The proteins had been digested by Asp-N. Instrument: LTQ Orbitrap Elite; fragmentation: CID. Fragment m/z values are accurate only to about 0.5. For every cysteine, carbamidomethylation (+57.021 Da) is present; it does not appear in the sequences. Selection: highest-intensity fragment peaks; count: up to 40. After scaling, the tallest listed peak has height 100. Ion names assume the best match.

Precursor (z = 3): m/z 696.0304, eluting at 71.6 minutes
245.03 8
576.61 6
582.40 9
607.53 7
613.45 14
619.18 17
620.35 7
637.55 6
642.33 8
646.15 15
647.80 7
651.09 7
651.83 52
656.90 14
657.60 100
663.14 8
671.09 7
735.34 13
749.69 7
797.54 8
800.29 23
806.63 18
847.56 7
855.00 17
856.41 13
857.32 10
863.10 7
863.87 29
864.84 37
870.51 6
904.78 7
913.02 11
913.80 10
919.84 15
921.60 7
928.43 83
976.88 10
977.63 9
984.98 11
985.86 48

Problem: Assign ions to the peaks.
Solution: 847.56 y7 | 864.84 y14++ | 921.60 y15++ | 985.86 y16++ | 245.03 b2 | 870.51 b7 | 671.09 b11++ | 735.34 b12++ | 800.29 b13++ | 863.87 b14++ | 928.43 b15++ | 619.18 b15+++ | 984.98 b16++ | 855.00 b14-H2O++

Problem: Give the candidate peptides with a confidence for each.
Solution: DEINERLKKLTEEQQNV
Estimated probability: 0.99